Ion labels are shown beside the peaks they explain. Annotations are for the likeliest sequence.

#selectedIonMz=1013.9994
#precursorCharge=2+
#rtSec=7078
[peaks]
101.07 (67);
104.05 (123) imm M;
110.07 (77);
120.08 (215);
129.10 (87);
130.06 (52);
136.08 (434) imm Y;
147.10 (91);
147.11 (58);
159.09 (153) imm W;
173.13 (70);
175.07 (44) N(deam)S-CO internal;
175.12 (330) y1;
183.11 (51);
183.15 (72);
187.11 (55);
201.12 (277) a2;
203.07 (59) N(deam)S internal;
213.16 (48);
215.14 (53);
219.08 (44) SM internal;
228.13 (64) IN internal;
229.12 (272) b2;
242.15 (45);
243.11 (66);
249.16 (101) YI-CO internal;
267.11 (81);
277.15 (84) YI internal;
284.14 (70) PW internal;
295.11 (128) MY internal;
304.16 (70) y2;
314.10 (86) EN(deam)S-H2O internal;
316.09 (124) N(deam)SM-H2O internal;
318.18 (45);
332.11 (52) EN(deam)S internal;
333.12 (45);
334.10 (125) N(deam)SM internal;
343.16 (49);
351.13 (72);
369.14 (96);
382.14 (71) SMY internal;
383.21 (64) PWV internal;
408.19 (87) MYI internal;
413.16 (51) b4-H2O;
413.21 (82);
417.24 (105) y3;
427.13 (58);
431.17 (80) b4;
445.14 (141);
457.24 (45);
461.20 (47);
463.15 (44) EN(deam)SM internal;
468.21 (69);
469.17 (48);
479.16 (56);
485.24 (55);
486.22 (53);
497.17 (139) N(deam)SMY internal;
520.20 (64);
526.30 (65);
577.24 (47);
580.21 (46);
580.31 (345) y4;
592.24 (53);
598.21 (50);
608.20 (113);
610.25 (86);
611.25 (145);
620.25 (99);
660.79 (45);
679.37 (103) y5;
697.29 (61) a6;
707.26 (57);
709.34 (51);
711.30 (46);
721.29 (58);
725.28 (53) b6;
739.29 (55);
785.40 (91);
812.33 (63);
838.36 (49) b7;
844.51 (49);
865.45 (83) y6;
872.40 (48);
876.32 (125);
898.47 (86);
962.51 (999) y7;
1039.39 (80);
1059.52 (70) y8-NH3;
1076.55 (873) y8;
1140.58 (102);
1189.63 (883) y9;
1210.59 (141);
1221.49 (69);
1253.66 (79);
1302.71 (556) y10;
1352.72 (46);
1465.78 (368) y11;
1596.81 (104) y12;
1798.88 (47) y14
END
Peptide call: VEN(deam)SMYIINPWVYLER
Conf.: 75%

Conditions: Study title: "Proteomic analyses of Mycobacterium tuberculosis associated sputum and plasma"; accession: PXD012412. Species in the dataset: Mycobacterium tuberculosis and Homo sapiens. Recorded for this sample: extract: FASP tryptic digest. Digest: trypsin. Fragmentation was carried out by HCD, with Q Exactive as the instrument.